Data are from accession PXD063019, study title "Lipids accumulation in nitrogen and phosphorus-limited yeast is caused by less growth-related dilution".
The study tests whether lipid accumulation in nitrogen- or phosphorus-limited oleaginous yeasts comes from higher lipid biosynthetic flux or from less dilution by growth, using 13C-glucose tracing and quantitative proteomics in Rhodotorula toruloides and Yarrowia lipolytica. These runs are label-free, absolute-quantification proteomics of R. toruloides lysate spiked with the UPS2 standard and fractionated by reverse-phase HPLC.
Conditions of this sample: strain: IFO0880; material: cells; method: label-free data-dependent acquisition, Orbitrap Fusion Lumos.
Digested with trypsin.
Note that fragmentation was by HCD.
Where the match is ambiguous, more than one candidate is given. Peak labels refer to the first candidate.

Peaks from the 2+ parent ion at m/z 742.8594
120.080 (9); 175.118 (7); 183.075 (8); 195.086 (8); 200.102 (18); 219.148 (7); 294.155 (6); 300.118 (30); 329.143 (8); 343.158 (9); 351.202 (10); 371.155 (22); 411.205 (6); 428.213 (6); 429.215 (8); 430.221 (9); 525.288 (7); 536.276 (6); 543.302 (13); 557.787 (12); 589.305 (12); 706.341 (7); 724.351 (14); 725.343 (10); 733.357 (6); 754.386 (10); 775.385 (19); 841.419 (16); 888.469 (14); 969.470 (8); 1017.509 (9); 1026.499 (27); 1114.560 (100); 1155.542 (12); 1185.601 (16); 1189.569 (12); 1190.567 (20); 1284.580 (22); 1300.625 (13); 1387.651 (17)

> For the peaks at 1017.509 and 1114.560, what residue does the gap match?
For a gap of 97.051, the match is proline (P), with residue mass 97.053.

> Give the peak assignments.
| m/z | ion |
|---|---|
| 175.118 | y1 |
| 300.118 | b3 |
| 343.158 | a4 |
| 371.155 | b4 |
| 411.205 | ELW-H2O internal |
| 429.215 | ELW internal |
| 557.787 | y9²⁺ |
| 589.305 | y5 |
| 775.385 | y6 |
| 888.469 | y7 |
| 1017.509 | y8 |
| 1114.560 | y9 |
| 1185.601 | y10 |
| 1300.625 | y11 |
| 1387.651 | y12 |

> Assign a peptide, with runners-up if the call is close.
PSDAPELWQQSAR
Certainty: 99%